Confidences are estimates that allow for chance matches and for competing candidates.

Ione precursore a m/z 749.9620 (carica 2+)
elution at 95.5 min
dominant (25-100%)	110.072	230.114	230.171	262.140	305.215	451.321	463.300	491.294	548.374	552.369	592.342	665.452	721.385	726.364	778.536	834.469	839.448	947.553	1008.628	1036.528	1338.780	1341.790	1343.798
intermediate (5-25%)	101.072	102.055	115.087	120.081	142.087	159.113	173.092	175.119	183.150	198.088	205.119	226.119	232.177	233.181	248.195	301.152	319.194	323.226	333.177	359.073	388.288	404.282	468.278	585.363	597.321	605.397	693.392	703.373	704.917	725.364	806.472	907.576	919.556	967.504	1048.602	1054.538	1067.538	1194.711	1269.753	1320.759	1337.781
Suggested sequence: [+304.2071]-WTEILTK[+304.2071] (prob. 0.99)
Theoretical neutral mass: 1497.9052 Da | Intensity explained: 46% | Bonds covered: 6 of 6 | Taxon: Homo sapiens
What each peak is:
451.321 → y1
552.369 → y2
665.452 → y3
778.536 → y4
907.576 → y5
1008.628 → y6
491.294 → b1
592.342 → b2
721.385 → b3
834.469 → b4
947.553 → b5
1048.602 → b6
703.373 → b3-H2O
463.300 → a1
693.392 → a3
806.472 → a4
919.556 → a5
102.055 → Imm-E
305.215 → cleaved tag

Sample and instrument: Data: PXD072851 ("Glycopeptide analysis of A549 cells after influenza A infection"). Experimental condition: organism: Homo sapiens; influenza A virus; strain: A549; material: cells; fraction: F13. For digestion, trypsin was used. These are HCD spectra.